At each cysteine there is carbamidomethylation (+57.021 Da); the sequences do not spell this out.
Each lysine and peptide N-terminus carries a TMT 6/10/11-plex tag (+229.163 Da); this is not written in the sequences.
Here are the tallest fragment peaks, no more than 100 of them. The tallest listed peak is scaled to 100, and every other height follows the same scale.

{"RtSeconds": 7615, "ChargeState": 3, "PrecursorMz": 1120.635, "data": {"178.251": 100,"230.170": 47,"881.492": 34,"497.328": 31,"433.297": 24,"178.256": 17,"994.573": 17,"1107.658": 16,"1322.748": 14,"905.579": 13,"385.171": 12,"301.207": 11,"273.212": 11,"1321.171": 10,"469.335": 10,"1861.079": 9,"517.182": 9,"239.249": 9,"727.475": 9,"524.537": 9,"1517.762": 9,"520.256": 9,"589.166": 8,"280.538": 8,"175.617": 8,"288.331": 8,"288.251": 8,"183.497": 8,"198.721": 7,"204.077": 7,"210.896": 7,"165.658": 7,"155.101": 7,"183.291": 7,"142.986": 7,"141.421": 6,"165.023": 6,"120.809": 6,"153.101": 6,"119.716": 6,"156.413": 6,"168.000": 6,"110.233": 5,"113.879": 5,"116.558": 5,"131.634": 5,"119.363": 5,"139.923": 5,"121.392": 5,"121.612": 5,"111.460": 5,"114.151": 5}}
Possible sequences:
  APVPASELLASGILSSSQFEQLKDGK (confidence 90%)
Modifications: only the fixed ones
Elemental formula: C142[13C]12H254N33[15N]3O46
Calculated monoisotopic mass: 3358.8957 Da
Intensity explained: 39%
From protein: Plectin (PLEC, A0A3Q1MRS3)
Residues: 3475-3500
Protein's organism: Bos taurus
Peak assignments: 230.170 is intact tag, 881.492 is b7, 497.328 is b3, 433.297 is y2, 994.573 is b8, 1107.658 is b9, 1322.748 is b12, 905.579 is y4, 385.171 is internal PASE, 301.207 is b1, 273.212 is a1, 469.335 is a3

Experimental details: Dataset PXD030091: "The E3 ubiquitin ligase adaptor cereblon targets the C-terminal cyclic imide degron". Species listed for the study: Homo sapiens and Bos taurus. Sample conditions: material: eye lens; extract: tryptic peptides, high-pH reversed-phase fraction; fraction: 4. Proteolytic enzyme: trypsin. Run on Orbitrap Fusion Lumos, fragmented with HCD.